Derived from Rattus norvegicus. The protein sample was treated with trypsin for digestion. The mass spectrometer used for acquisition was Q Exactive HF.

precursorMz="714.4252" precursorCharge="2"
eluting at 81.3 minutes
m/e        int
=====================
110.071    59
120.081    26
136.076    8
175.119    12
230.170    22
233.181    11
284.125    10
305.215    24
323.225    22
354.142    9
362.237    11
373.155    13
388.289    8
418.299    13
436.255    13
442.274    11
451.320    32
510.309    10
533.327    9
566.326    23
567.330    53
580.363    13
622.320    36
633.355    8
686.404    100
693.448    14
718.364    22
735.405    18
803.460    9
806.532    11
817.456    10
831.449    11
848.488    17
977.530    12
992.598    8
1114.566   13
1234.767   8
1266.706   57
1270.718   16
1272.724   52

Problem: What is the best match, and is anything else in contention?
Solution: (tmtpro)-MADILEK(tmtpro)
P(correct): 99%

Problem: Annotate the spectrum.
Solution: {"451.32": "y1", "580.36": "y2", "693.45": "y3", "806.53": "y4", "992.60": "y6", "436.26": "b1", "622.32": "b3", "735.41": "b4", "848.49": "b5", "977.53": "b6", "305.22": "whole tag"}

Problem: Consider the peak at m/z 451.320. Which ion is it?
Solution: At m/z 451.320 the ion is y1, which denotes the last residue (K), charge 1+.